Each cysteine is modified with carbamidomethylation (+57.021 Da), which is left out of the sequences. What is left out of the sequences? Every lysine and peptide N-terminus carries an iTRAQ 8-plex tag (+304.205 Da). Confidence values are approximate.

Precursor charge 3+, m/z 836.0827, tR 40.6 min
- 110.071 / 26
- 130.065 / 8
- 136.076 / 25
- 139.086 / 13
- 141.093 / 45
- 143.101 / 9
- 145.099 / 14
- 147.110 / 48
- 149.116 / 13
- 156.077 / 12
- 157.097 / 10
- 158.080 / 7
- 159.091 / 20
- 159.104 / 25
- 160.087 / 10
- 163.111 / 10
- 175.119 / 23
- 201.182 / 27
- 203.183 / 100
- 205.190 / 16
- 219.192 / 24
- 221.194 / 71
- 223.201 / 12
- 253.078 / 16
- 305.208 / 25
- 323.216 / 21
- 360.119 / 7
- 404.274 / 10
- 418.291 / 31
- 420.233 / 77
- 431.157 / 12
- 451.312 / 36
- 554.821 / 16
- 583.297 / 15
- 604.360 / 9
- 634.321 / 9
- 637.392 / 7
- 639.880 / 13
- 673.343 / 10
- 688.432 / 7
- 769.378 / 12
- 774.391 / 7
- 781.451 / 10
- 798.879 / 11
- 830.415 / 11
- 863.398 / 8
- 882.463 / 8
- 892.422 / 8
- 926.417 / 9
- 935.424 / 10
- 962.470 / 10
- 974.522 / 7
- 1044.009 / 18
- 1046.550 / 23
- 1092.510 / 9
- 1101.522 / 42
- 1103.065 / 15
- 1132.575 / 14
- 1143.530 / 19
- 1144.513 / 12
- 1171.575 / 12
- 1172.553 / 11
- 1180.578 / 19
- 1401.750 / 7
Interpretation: DYWLGGRDEAEEGSWK - 99%
Modifications: only the fixed ones | Calculated monoisotopic mass: 2505.2386 Da | Precursor error: -4.9 ppm | Share of listed intensity explained: 27% | Cleavages seen: 9 of 15 | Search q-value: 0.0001 | Source protein: C-type lectin 1 (C7M84_021034, A0A3R7PW24) | Residues: 316-331 | Termini: one end was not made by the enzyme
Fragment annotation: 451.312: y1, 637.392: y2, 781.451: y4, 962.470: y14 2+, 1044.009: y15 2+, 420.233: b1, 583.297: b2, 769.378: b3, 882.463: b4, 634.321: b8 2+, 798.879: b11 2+, 863.398: b12 2+, 935.424: b14 2+, 926.417: b14-H2O 2+, 830.415: p-NH3 3+, 136.076: imm. Y, 159.091: imm. W, 305.208: cleaved tag

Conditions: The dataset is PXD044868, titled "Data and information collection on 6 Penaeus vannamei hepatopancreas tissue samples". The sample was obtained from Penaeus vannamei. Conditions of this sample: material: hepatopancreas; treatment: white spot syndrome virus infection; time: 12 h post infection. Digestion: trypsin. The measurements were made on Q Exactive HF.